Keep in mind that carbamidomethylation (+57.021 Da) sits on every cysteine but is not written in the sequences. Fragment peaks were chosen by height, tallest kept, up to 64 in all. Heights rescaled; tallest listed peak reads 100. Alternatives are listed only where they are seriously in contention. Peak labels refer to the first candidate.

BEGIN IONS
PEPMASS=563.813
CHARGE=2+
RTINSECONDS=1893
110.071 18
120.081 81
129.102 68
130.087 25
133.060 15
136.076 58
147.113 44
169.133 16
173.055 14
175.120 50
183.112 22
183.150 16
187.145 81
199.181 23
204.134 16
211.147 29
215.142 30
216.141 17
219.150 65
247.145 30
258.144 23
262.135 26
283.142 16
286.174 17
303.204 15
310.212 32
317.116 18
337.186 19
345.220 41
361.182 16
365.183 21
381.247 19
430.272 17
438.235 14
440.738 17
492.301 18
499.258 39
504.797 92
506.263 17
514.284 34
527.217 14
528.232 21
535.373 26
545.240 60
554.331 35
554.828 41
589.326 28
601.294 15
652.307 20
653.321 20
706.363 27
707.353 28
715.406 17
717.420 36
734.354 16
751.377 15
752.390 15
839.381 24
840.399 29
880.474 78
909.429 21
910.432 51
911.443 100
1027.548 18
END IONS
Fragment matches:
- 147.11: y1+
- 262.14: y2+
- 589.33: y5+
- 717.42: y6+
- 880.47: y7+
- 440.74: y7++
- 1027.55: y8+
- 514.28: y8++
- 247.15: b2+
- 653.32: b5+
- 752.39: b6+
- 129.10: y1-H2O+
- 130.09: y1-NH3+
- 219.15: a2+
- 506.26: int YKDV
- 120.08: immonium F
- 136.08: immonium Y
Candidate sequences:
#1 VFYKDVIDK (secure)
Formula: C54H83N11O15
Calculated mass: 1125.6070 Da
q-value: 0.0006
Measured neutral mass: 1125.611 Da
Stretches of unproven order: none

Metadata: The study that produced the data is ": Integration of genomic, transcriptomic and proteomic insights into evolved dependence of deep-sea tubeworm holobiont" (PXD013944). The sample: organism: Paraescarpia echinospica with endosymbiont; material: trophosome; setting: deep-sea cold seep. Digested with trypsin. The instrument was LTQ Orbitrap.